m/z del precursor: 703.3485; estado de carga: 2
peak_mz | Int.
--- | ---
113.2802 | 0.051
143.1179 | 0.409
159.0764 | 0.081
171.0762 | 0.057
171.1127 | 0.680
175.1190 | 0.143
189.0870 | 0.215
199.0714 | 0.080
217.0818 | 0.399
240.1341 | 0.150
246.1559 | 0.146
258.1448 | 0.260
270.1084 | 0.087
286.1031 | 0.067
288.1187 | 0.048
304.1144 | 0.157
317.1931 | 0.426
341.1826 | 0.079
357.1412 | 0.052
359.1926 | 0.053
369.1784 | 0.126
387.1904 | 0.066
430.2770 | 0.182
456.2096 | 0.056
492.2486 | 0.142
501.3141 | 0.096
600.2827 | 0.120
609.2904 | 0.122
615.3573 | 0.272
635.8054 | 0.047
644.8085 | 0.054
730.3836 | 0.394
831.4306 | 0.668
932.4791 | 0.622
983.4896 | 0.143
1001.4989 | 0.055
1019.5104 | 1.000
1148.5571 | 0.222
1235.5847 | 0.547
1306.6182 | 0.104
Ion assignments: 175.1190 is y1 +R, 246.1559 is y2 +A, 317.1931 is y3 +A, 430.2770 is y4 +I, 501.3141 is y5 +A, 615.3573 is y6 +N, 730.3836 is y7 +D, 831.4306 is y8 +T, 932.4791 is y9 +T, 1019.5104 is y10 +S, 1148.5571 is y11 +E, 1235.5847 is y12 +S, 1306.6182 is y13 +A, 171.1127 is b2 +VA, 258.1448 is b3 +S, 387.1904 is b4 +E, 1001.4989 is y10-H2O, 609.2904 is y12-H2O^2+, 644.8085 is y13-H2O^2+, 240.1341 is b3-H2O, 369.1784 is b4-H2O, 456.2096 is b5-H2O, 143.1179 is a2, 359.1926 is a4, 159.0764 is AS internal, 171.0762 is ST-H2O internal, 189.0870 is ST internal, 199.0714 is SE-H2O internal, 217.0818 is SE internal, 270.1084 is ASE-H2O internal, 286.1031 is SES-H2O internal, 288.1187 is ASE internal, 304.1144 is SES internal
Proposed sequence: VASESTTDNAIAAR
Chance of being right: 99%
Modifications: none | Calculated mass: 1404.6845 Da | Error: -1.4 ppm | Cleavages seen: 13 of 13 | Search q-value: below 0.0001 | Species: Paracoccus denitrificans | Precursor neutral mass: 1404.682 Da | Order not fixed by the main ion series: none

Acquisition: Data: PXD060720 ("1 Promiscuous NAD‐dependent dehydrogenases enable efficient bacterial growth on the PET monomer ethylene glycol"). Sample source (organism): Paracoccus denitrificans SD1. Sample details: material: cells. The protease here was trypsin. The mass spectrometer used was Orbitrap Exploris 480, with HCD as the fragmentation method.